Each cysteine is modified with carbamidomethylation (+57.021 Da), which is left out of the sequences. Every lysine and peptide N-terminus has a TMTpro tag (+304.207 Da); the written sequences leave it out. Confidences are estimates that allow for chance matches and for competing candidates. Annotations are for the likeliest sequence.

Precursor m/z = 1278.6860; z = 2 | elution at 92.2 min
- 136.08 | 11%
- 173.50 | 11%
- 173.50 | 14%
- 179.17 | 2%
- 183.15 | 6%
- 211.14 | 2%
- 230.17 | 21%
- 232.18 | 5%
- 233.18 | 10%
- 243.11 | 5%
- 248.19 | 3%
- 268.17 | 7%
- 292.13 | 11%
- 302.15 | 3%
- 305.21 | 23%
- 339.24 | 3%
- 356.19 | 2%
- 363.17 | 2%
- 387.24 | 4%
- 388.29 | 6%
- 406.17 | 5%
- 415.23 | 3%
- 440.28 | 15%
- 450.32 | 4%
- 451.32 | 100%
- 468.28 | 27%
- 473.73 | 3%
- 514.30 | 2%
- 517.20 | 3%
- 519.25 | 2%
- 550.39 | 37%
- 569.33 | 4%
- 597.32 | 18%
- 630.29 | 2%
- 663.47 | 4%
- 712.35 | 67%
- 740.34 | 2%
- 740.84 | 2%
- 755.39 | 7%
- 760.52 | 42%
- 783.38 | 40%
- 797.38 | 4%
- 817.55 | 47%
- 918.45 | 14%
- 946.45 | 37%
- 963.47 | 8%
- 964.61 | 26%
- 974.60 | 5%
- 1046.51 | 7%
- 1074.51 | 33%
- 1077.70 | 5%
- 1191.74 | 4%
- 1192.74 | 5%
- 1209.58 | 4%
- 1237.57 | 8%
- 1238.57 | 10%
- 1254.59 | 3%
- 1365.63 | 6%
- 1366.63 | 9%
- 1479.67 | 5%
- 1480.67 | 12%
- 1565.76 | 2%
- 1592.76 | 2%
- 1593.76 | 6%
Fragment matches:
451.32: y1 +K
550.39: y2 +V
663.47: y3 +L
760.52: y4 +P
817.55: y5 +G
964.61: y6 +F
1077.70: y7 +I
1191.74: y8 +N
468.28: b1 +Y
597.32: b2 +E
712.35: b3 +D
783.38: b4 +A
946.45: b5 +Y
1074.51: b6 +Q
1237.57: b7 +Y
1365.63: b8 +Q
1479.67: b9 +N
1592.76: b10 +I
440.28: a1
569.33: a2
755.39: a4
918.45: a5
1046.51: a6
1209.58: a7
183.15: int PL-CO
211.14: int PL
243.11: int QN
268.17: int GPL
292.13: int YQ
302.15: int FGP
356.19: int QNI
363.17: int AYQ
406.17: int YQN
415.23: int IFGP
519.25: int YQNI
136.08: Y immonium
305.21: intact tag
1192.74: y8 13C
1238.57: b7 13C
1366.63: b8 13C
Sequences that fit:
1. YEDAYQYQNIFGPLVK - 99%
Molecular formula: C108[13C]14H180N22[15N]4O33; Calculated monoisotopic mass: 2555.3557 Da; Bonds covered: 15 of 15; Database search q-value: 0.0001; Protein match: Regulator of nonsense transcripts 1 (Upf1, A0A0U1RS25); Location: 291-306; Species: Rattus norvegicus; Neutral mass: 2555.357 Da; Residues the ladder does not order: none

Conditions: Sampled organism(s): Rattus norvegicus. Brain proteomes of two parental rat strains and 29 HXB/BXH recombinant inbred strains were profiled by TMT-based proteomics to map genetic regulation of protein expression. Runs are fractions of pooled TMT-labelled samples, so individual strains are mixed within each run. Conditions of this sample: material: whole brain. The sample was digested using trypsin. Fragment spectra were generated by HCD and measured on Orbitrap Fusion.